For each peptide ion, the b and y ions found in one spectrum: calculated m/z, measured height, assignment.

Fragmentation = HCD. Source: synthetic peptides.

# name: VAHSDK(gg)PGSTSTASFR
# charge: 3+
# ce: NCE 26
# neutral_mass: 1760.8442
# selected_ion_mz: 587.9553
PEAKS
(171.113, 70) "b2"
(175.119, 50) "y1"
(308.172, 300) "b3"
(376.688, 190) "b6 2+"
(395.204, 60) "b4"
(409.219, 180) "y3"
(425.214, 170) "b7 2+"
(453.725, 430) "b8 2+"
(480.257, 340) "y4"
(497.241, 520) "b9 2+"
(505.749, 700) "y10 2+"
(510.231, 80) "b5"
(547.765, 270) "b10 2+"
(581.304, 700) "y5"
(591.281, 180) "b11 2+"
(626.818, 170) "y11 2+"
(641.805, 80) "b12 2+"
(668.336, 1000) "y6"
(727.847, 210) "y13 2+"
(752.369, 470) "b6"
(769.384, 700) "y7"
(796.377, 240) "y14 2+"
(856.416, 300) "y8"
(906.443, 110) "b8"
(913.437, 340) "y9"
(1010.490, 410) "y10"
//

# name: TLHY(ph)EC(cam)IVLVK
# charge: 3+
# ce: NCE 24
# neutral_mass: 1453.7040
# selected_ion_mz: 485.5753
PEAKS
(147.113, 360) "y1"
(215.139, 50) "b2"
(229.670, 40) "y4 2+"
(246.181, 190) "y2"
(286.213, 50) "y5 2+"
(359.265, 460) "y3"
(362.639, 60) "b5 2+"
(442.654, 410) "b6 2+"
(458.334, 1000) "y4"
(499.196, 140) "b7 2+"
(571.418, 270) "y5"
(620.793, 280) "y9 2+"
(677.335, 250) "y10 2+"
(724.270, 130) "b5"
(731.448, 60) "y6"
(884.301, 530) "b6"
(997.385, 210) "b7"
(1096.453, 50) "b8"
(1103.521, 40) "y8"
//

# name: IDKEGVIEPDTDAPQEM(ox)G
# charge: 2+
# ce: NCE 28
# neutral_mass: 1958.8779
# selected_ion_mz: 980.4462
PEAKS
(223.075, 160) "y2"
(352.117, 120) "y3"
(357.213, 40) "b3"
(480.176, 30) "y4"
(486.256, 70) "b4"
(543.277, 50) "b5"
(577.229, 1000) "y5"
(642.346, 220) "b6"
(648.266, 150) "y6"
(755.430, 230) "b7"
(804.891, 10) "b15 2+"
(864.340, 10) "y8"
(869.413, 30) "b16 2+"
(884.472, 400) "b8"
(942.930, 20) "b17 2+"
(981.525, 10) "b9"
(1076.420, 370) "y10"
(1197.600, 20) "b11"
(1205.463, 50) "y11"
(1312.627, 70) "b12"
(1318.547, 20) "y12"
(1383.664, 230) "b13"
(1608.775, 40) "b15"
(1737.818, 30) "b16"
//

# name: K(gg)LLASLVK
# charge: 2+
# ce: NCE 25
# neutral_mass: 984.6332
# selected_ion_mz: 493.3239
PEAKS
(147.113, 410) "y1"
(246.181, 100) "y2"
(356.229, 330) "b2"
(359.265, 50) "y3"
(446.297, 110) "y4"
(469.313, 200) "b3"
(517.334, 370) "y5"
(540.350, 70) "b4"
(627.382, 40) "b5"
(630.419, 1000) "y6"
(740.466, 140) "b6"
(743.503, 210) "y7"
(839.535, 250) "b7"
//

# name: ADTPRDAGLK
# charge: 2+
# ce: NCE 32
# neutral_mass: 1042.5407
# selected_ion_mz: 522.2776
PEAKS
(147.113, 710) "y1"
(187.071, 160) "b2"
(260.197, 130) "y2"
(288.119, 70) "b3"
(317.218, 70) "y3"
(378.722, 160) "y7 2+"
(388.255, 380) "y4"
(392.683, 30) "b8 2+"
(429.246, 1000) "y8 2+"
(486.759, 130) "y9 2+"
(503.282, 20) "y5"
(541.273, 30) "b5"
(656.300, 360) "b6"
(659.383, 20) "y6"
(727.337, 60) "b7"
(756.436, 270) "y7"
(784.358, 480) "b8"
(857.484, 100) "y8"
(897.442, 660) "b9"
(972.511, 50) "y9"
//

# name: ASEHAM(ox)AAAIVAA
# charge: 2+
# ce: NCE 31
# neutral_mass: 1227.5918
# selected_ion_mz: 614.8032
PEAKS
(161.092, 270) "y2"
(260.160, 60) "y3"
(357.647, 20) "b7 2+"
(393.166, 180) "b8 2+"
(425.178, 20) "b4"
(428.685, 310) "b9 2+"
(485.227, 120) "b10 2+"
(496.215, 40) "b5"
(534.761, 30) "b11 2+"
(643.250, 50) "b6"
(714.288, 100) "b7"
(785.325, 200) "b8"
(856.362, 1000) "b9"
(969.446, 810) "b10"
(1068.514, 130) "b11"
//

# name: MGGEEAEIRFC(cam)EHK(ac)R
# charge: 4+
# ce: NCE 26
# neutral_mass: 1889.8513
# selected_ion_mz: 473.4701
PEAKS
(175.119, 20) "y1"
(189.069, 90) "b2"
(241.645, 20) "y3 2+"
(246.091, 10) "b3"
(345.224, 20) "y2"
(396.542, 100) "y8 3+"
(459.716, 20) "y6 2+"
(463.235, 70) "y10 3+"
(482.283, 50) "y3"
(506.249, 70) "y11 3+"
(537.767, 120) "y7 2+"
(549.263, 80) "y12 3+"
(568.270, 290) "y13 3+"
(587.278, 1000) "y14 3+"
(594.309, 330) "y8 2+"
(611.326, 30) "y4"
(658.830, 450) "y9 2+"
(694.349, 970) "y10 2+"
(758.870, 870) "y11 2+"
(823.391, 130) "y12 2+"
(918.425, 20) "y6"
//

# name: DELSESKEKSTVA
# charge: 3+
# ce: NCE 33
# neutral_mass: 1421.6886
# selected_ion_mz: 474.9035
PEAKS
(189.123, 170) "y2"
(245.077, 1000) "b2"
(358.161, 50) "b3"
(377.203, 10) "y4"
(381.721, 20) "y7 2+"
(425.237, 150) "y8 2+"
(489.759, 70) "y9 2+"
(505.298, 40) "y5"
(533.275, 540) "y10 2+"
(589.817, 430) "y11 2+"
(634.341, 60) "y6"
(654.338, 40) "y12 2+"
(762.436, 40) "y7"
(849.468, 70) "y8"
(978.510, 40) "y9"
(1065.542, 30) "y10"
//